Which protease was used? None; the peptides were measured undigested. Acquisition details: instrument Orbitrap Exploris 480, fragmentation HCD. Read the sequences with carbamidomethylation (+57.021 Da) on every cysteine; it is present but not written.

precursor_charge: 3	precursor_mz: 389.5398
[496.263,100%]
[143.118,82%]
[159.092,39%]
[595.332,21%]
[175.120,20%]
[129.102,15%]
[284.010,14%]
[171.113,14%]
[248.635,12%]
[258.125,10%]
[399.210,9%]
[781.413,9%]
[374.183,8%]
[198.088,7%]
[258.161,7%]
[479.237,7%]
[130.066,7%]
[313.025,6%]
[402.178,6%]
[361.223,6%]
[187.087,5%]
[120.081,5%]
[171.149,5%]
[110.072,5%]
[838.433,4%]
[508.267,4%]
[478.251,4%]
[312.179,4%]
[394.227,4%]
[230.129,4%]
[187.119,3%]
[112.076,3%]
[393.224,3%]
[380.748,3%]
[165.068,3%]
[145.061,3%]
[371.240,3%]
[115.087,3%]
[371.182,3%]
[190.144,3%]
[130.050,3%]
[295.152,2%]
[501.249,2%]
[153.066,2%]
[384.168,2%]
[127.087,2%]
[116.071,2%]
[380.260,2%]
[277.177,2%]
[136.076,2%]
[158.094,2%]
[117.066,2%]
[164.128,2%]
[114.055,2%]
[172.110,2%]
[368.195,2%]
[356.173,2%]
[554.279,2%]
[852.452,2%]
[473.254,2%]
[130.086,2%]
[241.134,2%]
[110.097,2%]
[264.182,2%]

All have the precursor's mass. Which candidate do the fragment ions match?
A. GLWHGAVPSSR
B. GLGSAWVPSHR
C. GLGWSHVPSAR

Answer: B

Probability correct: 99%
Peak labels: 175.120 -> y1, 312.179 -> y2, 399.210 -> y3, 496.263 -> y4, 248.635 -> y4 2+, 595.332 -> y5, 781.413 -> y6, 852.452 -> y7, 171.113 -> b2, 158.094 -> y1-NH3, 295.152 -> y2-NH3, 478.251 -> y4-H2O, 479.237 -> y4-NH3, 368.195 -> b5-H2O, 554.279 -> b6-H2O, 143.118 -> a2, 117.066 -> internal-GS-CO, 145.061 -> internal-GS, 230.129 -> internal-AW-CO, 258.125 -> internal-AW, 402.178 -> internal-GSAW, 110.072 -> imm(H), 159.092 -> imm(W)